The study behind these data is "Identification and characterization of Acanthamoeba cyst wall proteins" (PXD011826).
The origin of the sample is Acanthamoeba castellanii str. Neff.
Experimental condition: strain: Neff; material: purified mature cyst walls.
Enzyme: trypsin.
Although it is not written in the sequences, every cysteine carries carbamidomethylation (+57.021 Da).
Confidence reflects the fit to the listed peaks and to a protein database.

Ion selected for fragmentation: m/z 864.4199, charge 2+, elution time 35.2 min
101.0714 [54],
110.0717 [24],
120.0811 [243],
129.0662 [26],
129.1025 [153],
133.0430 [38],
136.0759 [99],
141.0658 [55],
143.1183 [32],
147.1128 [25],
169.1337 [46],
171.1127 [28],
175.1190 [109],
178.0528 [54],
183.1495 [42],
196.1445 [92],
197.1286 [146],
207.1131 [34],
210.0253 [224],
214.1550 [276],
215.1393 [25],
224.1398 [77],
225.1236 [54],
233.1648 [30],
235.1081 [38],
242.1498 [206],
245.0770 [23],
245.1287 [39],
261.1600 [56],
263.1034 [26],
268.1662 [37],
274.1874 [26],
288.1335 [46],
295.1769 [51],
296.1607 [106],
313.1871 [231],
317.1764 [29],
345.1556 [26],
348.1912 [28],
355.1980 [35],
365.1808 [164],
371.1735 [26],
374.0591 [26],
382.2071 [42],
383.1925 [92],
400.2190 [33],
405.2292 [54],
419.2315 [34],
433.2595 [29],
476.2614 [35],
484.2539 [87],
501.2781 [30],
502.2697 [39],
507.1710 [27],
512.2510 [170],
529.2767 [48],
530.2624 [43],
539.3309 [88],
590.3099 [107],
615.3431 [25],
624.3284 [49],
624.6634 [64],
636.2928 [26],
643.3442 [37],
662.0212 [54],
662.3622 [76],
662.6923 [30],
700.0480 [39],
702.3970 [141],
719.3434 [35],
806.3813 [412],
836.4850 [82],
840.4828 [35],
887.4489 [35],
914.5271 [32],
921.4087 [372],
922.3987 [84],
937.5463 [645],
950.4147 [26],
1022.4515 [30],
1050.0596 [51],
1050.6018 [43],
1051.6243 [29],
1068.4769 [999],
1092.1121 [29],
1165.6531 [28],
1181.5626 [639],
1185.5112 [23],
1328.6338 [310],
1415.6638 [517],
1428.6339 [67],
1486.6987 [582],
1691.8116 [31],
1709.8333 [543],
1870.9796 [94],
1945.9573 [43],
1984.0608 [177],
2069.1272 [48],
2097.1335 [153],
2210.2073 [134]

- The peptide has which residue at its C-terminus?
  Arginine, i.e. R.

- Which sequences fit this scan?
  QLASFLFDSENAMVR
Est. probability: 90%
Lower-ranked matches: -

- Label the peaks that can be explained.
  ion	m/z
a1	101.0714
imm F	120.0811
y1	175.1190
internal SF-28	207.1131
a2	214.1550
b2-18	224.1398
b2-17	225.1236
internal FL-28	233.1648
internal SF	235.1081
b2	242.1498
internal FL	261.1600
internal FD	263.1034
y2	274.1874
b3-18	295.1769
b3-17	296.1607
b3	313.1871
internal SFL	348.1912
b4-18	382.2071
b4-17	383.1925
b4	400.2190
y3	405.2292
internal LASF	419.2315
y4	476.2614
b5-18	529.2767
b5-17	530.2624
y5	590.3099
b6-17	643.3442
y6	719.3434
y7	806.3813
y8	921.4087
y9	1068.4769
y10	1181.5626
y11	1328.6338
y12	1415.6638
y13	1486.6987

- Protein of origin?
  ATPase with chaperone activity, putative (ACA1_369850, L8GZ67), residues 499 to 513.

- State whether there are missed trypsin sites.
  No.